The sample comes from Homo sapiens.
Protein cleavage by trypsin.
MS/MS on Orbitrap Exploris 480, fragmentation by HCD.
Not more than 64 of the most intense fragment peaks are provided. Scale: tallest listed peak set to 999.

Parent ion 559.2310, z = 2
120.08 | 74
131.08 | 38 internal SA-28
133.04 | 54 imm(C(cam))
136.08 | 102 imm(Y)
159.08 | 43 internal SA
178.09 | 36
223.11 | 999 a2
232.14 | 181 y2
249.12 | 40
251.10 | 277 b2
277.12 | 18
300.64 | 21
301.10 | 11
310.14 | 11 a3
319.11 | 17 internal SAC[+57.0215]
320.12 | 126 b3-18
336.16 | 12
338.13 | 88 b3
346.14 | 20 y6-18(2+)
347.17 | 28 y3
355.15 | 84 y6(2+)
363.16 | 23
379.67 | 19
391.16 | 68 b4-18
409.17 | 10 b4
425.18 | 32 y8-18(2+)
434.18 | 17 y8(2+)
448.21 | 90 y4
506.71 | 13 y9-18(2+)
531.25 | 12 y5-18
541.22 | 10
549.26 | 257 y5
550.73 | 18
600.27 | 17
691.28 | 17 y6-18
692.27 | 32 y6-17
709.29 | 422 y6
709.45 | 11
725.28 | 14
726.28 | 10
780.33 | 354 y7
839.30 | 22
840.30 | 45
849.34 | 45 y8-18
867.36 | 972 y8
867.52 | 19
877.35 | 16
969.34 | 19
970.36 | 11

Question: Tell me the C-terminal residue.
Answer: The residue is arginine (R).

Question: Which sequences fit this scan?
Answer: SYSAC[+57.0215]TTDGR (confidence 0.99)

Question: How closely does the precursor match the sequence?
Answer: Theoretical m/z 559.2326; mass error -2.8 ppm.

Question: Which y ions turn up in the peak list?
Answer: y2, y3, y4, y5, y6, y7 and y8.